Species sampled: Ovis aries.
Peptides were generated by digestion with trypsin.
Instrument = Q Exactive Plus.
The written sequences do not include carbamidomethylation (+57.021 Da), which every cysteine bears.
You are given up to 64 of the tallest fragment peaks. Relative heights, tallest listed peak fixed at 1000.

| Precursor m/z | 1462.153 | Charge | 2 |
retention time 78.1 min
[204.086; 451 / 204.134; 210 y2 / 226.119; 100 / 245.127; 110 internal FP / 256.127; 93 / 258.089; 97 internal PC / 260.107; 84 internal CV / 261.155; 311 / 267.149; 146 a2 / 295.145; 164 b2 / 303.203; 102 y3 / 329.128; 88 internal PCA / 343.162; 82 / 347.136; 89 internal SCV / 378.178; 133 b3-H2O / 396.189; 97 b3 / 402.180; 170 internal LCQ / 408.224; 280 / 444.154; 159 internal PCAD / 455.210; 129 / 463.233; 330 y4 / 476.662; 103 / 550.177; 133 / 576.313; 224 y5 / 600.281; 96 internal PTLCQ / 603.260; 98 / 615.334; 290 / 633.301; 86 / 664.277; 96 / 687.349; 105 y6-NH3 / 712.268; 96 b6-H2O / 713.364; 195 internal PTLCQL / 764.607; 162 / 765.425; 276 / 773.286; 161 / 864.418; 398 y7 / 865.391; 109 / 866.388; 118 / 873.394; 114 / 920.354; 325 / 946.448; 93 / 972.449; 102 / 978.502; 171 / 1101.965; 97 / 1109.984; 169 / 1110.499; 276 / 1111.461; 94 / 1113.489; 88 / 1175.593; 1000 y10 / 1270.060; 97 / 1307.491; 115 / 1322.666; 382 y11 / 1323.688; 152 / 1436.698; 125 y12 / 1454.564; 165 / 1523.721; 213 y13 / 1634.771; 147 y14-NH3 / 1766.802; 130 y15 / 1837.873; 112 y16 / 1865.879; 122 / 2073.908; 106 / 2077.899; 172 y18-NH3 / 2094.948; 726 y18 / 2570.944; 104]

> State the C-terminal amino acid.
It is lysine (K).

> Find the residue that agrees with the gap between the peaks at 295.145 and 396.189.
The residue matching the gap of 101.044 is threonine (T), residue mass 101.048.

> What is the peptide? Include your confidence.
FFTSSCVPCADQSNFPTLCQLCVGK [99%]

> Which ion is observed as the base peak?
It is y10 at m/z 1175.593: the last 10 residues (PTLCQLCVGK), charge 1+.

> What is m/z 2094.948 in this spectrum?
Peak m/z 2094.948 -> y18: the last 18 residues (PCADQSNFPTLCQLCVGK), charge 1+.